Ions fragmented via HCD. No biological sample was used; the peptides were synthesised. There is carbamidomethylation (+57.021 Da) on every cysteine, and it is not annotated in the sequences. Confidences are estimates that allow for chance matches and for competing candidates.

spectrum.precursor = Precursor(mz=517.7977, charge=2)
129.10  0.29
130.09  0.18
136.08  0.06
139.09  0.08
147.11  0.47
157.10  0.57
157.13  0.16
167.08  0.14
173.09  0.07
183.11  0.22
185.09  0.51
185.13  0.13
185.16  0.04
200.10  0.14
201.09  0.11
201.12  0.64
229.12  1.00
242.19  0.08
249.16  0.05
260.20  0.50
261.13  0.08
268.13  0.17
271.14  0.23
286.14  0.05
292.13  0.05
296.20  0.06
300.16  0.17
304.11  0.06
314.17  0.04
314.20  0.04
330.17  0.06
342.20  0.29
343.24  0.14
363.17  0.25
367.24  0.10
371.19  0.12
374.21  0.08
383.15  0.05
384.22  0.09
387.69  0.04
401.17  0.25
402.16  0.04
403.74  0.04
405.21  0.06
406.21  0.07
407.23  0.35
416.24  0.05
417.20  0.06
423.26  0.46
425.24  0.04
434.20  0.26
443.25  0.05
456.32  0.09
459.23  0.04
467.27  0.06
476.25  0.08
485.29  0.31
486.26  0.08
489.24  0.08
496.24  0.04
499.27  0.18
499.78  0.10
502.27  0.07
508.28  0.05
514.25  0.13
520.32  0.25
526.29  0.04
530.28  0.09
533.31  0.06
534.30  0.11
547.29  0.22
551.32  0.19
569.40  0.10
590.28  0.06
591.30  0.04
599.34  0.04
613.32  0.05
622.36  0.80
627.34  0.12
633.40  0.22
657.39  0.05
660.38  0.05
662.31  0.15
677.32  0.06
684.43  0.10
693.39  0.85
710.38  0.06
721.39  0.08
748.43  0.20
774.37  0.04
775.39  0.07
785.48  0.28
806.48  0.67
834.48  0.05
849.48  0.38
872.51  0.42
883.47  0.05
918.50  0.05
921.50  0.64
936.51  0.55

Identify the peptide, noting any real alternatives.
IDLAAQYIK, 99%

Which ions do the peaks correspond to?
y1-H2O 129.10, y1-NH3 130.09, immonium Y 136.08, y1 147.11, a2 201.12, b2 229.12, y2-H2O 242.19, y2 260.20, internal-AAQ 271.14, internal-DLA 300.16, a3 314.20, b3 342.20, internal-AQY 363.17, internal-DLAA 371.19, internal-LAAQ 384.22, y7++ 403.74, internal-QYI 405.21, y3 423.26, internal-AAQY 434.20, internal-AQYI 476.25, y4-H2O 533.31, y4-NH3 534.30, y4 551.32, y5 622.36, y6 693.39, b7 775.39, y7 806.48, y8 921.50

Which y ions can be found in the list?
y1, y2, y3, y4, y5, y6, y7 and y8.